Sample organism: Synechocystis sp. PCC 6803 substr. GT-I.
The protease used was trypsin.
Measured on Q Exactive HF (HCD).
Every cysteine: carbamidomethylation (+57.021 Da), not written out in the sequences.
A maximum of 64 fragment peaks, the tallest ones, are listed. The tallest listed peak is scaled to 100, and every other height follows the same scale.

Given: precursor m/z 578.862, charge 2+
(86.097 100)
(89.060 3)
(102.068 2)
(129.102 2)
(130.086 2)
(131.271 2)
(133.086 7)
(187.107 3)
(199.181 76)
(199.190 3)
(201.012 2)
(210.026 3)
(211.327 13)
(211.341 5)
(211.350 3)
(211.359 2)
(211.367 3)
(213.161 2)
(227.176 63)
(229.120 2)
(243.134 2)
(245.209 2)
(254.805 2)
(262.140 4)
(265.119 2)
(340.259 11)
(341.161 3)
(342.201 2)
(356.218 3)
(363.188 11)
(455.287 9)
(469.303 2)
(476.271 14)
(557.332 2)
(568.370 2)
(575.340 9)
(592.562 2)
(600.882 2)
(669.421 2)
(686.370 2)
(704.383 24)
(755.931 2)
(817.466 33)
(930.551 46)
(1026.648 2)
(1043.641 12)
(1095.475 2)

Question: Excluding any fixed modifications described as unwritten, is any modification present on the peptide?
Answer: No, none to report.

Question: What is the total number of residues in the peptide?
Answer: Number of residues: 10.

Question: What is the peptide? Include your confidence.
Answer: ILLLEVLTDK
Confidence in the match: 0.99

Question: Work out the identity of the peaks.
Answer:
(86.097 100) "imm(L/I)"
(89.060 3) "unknown"
(102.068 2) "unknown"
(129.102 2) "y1-H2O"
(130.086 2) "y1-NH3"
(131.271 2) "unknown"
(133.086 7) "unknown"
(187.107 3) "unknown"
(199.181 76) "a2"
(199.190 3) "unknown"
(201.012 2) "unknown"
(210.026 3) "unknown"
(211.327 13) "unknown"
(211.341 5) "unknown"
(211.350 3) "unknown"
(211.359 2) "unknown"
(211.367 3) "unknown"
(213.161 2) "internal-VL"
(227.176 63) "b2"
(229.120 2) "internal-EV"
(243.134 2) "internal-LE"
(245.209 2) "unknown"
(254.805 2) "unknown"
(262.140 4) "y2"
(265.119 2) "unknown"
(340.259 11) "b3"
(341.161 3) "unknown"
(342.201 2) "internal-LEV"
(356.218 3) "internal-LLE"
(363.188 11) "y3"
(455.287 9) "internal-LLEV"
(469.303 2) "internal-LLLE"
(476.271 14) "y4"
(557.332 2) "y5-H2O"
(568.370 2) "unknown"
(575.340 9) "y5"
(592.562 2) "unknown"
(600.882 2) "unknown"
(669.421 2) "unknown"
(686.370 2) "y6-H2O"
(704.383 24) "y6"
(755.931 2) "unknown"
(817.466 33) "y7"
(930.551 46) "y8"
(1026.648 2) "unknown"
(1043.641 12) "y9"
(1095.475 2) "unknown"

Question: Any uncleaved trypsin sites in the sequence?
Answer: There are none.

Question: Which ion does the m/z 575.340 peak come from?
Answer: The ion observed at m/z 575.340 is y5. It represents the last 5 residues (VLTDK), charge 1+.

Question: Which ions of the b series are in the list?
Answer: b2 and b3.